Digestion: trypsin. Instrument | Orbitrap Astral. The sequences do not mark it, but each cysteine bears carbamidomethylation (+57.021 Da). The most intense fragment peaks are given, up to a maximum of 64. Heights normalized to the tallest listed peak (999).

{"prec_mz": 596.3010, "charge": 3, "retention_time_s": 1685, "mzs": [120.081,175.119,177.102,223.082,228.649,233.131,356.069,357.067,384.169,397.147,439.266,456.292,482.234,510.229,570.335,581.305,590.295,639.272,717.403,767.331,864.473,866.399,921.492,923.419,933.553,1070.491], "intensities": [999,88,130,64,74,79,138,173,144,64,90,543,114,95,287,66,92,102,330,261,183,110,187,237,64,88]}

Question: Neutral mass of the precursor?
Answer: 1785.881 Da, from (m/z − 1.00728) × 3.

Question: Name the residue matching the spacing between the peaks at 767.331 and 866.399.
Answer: For a gap of 99.068, the match is valine (V), with residue mass 99.068.

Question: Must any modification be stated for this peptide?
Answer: None.

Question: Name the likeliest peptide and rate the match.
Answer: DGSHIEQVGFFNPIAR
P(correct): 99%

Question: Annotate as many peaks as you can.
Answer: 175.119 is y1 +R; 456.292 is y4 +PIA; 228.649 is y4++; 570.335 is y5 +N; 717.403 is y6 +F; 864.473 is y7 +F; 921.492 is y8 +G; 397.147 is b4; 510.229 is b5 +I; 639.272 is b6 +E; 767.331 is b7 +Q; 384.169 is b7++; 866.399 is b8 +V; 923.419 is b9 +G; 1070.491 is b10 +F; 439.266 is y4-NH3; 482.234 is a5; 590.295 is parent-H2O+++; 120.081 is Imm-F

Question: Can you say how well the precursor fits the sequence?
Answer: The expected m/z is 596.3006, making the error +0.7 ppm.

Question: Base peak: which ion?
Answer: The annotation at m/z 120.081 is Imm-F, which stands for the immonium ion of phenylalanine.

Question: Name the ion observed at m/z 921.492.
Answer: You are looking at y8 at m/z 921.492, which corresponds to the last 8 residues (GFFNPIAR), charge 1+.